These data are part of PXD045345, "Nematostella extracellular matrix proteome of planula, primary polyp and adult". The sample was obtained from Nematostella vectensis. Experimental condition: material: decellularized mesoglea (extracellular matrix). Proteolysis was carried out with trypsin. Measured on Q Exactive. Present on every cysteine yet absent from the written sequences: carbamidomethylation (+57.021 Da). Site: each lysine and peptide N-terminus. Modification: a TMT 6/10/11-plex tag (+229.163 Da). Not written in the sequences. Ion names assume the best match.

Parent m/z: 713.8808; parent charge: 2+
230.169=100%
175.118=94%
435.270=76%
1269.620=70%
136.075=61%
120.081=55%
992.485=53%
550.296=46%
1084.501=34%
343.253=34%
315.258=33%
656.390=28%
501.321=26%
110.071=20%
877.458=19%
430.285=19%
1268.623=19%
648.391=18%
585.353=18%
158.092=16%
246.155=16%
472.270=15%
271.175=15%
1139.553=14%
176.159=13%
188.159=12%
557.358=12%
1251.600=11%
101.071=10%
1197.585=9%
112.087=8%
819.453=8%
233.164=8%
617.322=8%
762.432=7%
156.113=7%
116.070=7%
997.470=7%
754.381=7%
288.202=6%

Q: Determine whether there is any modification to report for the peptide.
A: Modifications to report: none.

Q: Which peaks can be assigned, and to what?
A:
m/z 175.118: y1 +R
m/z 288.202: y2 +L
m/z 435.270: y3 +F
m/z 550.296: y4 +D
m/z 997.470: y8
m/z 1084.501: y9 +S
m/z 343.253: b1 +I
m/z 430.285: b2 +S
m/z 501.321: b3 +A
m/z 648.391: b4 +F
m/z 762.432: b5 +N
m/z 877.458: b6 +D
m/z 992.485: b7 +D
m/z 1139.553: b8 +F
m/z 158.092: y1-17
m/z 271.175: y2-17
m/z 315.258: a1
m/z 112.087: Imm-R-17
m/z 120.081: Imm-F
m/z 230.169: cleaved tag

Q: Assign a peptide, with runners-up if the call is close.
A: ISAFNDDFLR (confidence 0.99)

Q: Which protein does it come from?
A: Geranylgeranyl transferase type-1 subunit beta (NEMVEDRAFT_v1g175257, A7SXB0), residues 12 to 21.

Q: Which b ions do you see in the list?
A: b1, b2, b3, b4, b5, b6, b7 and b8.

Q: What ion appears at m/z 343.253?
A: Ion b1 is the peak at m/z 343.253: the first residue (I), charge 1+.